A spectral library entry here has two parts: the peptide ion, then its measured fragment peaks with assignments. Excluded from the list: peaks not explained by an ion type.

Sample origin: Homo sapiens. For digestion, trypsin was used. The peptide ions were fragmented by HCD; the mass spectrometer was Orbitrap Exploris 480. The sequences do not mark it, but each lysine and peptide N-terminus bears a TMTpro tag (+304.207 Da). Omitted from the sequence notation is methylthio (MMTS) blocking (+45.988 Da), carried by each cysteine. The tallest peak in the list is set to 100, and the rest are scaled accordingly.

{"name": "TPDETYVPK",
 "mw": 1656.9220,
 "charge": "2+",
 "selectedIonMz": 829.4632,
 "data": [[136.0758, 14, "Imm-Y"], [213.0867, 6, "int(PD)"], [305.2148, 31, "whole tag"], [342.1303, 8, "int(PDE)"], [378.2686, 12, "a1"], [406.2626, 51, "b1"], [443.1775, 14, "int(PDET)"], [451.3204, 15, "y1"], [548.3730, 100, "y2"], [618.3425, 17, "b3"], [647.4413, 14, "y3"], [848.4327, 16, "b5"], [993.4885, 8, "b6-H2O"], [1011.4971, 23, "b6"], [1110.5665, 10, "b7"]]}
Est. probability: 99%

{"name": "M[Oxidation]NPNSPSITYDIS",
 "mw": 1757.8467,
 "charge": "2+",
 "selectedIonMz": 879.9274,
 "data": [[136.0759, 47, "Imm-Y"], [201.1235, 32, "y2-H2O"], [219.1341, 16, "y2"], [254.1138, 17, "int(SPS-H2O)"], [272.1245, 10, "int(SPS)"], [280.1658, 17, "int(PSI-H2O)"], [281.1249, 9, "int(PNS-H2O)"], [298.1763, 15, "int(PSI)"], [299.1353, 12, "int(PNS)"], [305.2147, 15, "whole tag"], [380.1456, 49, "int(TYD)"], [399.2242, 11, "int(PSIT)"], [452.2511, 32, "b1"], [493.2296, 6, "int(ITYD)"], [502.2939, 36, "b2-CH4SO"], [538.3000, 11, "a2"], [566.2933, 100, "b2"], [677.3146, 17, "int(PSITYD)"], [713.3911, 29, "b4-CH4SO"], [777.3878, 46, "b4"], [800.4213, 33, "b5-CH4SO"], [836.4282, 16, "a5"], [846.4118, 17, "b5-H2O"], [847.3998, 7, "b5-NH3"], [864.4207, 62, "b5"], [1030.4973, 11, "b7-H2O"], [1031.4880, 12, "b7-NH3"], [1048.5052, 12, "b7"]]}
Est. probability: 99%

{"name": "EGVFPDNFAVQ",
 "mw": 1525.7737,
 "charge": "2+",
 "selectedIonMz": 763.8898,
 "data": [[120.0809, 83, "Imm-F"], [147.0767, 46, "y1"], [185.0925, 6, "int(PD-CO)"], [213.0869, 20, "int(PD)"], [219.1128, 5, "int(FA)"], [229.1184, 3, "y2-NH3"], [246.1451, 15, "y2"], [305.2146, 8, "whole tag"], [327.1299, 35, "int(PDN)"], [360.1555, 5, "int(FPD)"], [406.2621, 6, "a1"], [434.2567, 13, "b1"], [474.1987, 8, "int(FPDN)"], [491.2787, 24, "b2"], [562.3546, 20, "a3"], [590.3466, 68, "b3"], [709.4211, 15, "a4"], [737.4153, 100, "b4"], [949.4938, 14, "b6"], [1063.5365, 19, "b7"]]}
Est. probability: 99%